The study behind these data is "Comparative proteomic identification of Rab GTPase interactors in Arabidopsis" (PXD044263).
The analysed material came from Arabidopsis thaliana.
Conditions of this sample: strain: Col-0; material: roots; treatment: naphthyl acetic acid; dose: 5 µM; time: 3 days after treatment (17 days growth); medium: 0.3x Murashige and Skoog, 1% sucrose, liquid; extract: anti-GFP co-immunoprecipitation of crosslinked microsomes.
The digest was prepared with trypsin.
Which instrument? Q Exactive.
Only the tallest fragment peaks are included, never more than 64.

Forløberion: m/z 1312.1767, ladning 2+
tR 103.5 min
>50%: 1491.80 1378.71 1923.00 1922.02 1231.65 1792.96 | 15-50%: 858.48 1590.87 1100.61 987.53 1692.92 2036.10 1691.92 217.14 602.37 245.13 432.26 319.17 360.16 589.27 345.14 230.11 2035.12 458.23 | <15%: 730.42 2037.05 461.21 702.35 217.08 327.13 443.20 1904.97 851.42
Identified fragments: 217.08 internal DT, 217.14 a2, 230.11 internal TQ, 245.13 b2, 319.17 y3, 327.13 internal DTQ-18, 345.14 internal DTQ, 360.16 b3, 432.26 y4, 443.20 b4-18, 458.23 internal LDTQ, 461.21 b4, 589.27 b5, 602.37 y6, 702.35 b6, 730.42 y7, 858.48 y8, 987.53 y9, 1100.61 y10, 1231.65 y11, 1378.71 y12, 1491.80 y13, 1590.87 y14, 1691.92 y15, 1692.92 y15 iso1, 1792.96 y16, 1904.97 y17-17, 1922.02 y17, 2035.12 y18
Candidate sequences:
1. MLDTQIETTVLFMLEQQGLLSGR | very strong
Backbone bonds with an ion: 18 of 22; Neutral mass: 2622.339 Da